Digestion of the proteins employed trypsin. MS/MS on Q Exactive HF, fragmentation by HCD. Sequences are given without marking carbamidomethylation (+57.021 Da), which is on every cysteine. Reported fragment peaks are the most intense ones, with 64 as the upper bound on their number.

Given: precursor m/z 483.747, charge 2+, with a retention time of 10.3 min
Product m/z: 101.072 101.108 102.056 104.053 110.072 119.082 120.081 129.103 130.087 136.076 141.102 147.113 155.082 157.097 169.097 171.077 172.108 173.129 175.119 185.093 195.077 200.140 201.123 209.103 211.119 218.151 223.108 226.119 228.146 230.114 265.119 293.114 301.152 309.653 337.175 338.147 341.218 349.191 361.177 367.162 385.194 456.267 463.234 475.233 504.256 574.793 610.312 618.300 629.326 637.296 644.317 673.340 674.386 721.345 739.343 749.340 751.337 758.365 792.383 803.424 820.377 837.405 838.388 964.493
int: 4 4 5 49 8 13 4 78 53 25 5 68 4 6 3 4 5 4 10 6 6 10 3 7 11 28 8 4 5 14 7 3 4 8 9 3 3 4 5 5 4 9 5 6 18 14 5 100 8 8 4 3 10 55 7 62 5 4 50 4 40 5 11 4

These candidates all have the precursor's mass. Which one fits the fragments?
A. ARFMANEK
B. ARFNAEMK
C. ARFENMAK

The peptide is ARFENMAK (C).

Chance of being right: 0.99
Fragment ions: 101.108 -> K immonium, 102.056 -> E immonium, 104.053 -> M immonium, 120.081 -> F immonium, 129.103 -> y1-H2O, 130.087 -> y1-NH3, 147.113 -> y1, 200.140 -> y2-H2O, 201.123 -> y2-NH3, 211.119 -> b2-NH3, 218.151 -> y2, 228.146 -> b2, 309.653 -> b5++, 349.191 -> y3, 463.234 -> y4, 475.233 -> precursor-NH3++, 504.256 -> b4, 618.300 -> b5, 721.345 -> a6, 739.343 -> y6, 749.340 -> b6, 792.383 -> a7, 820.377 -> b7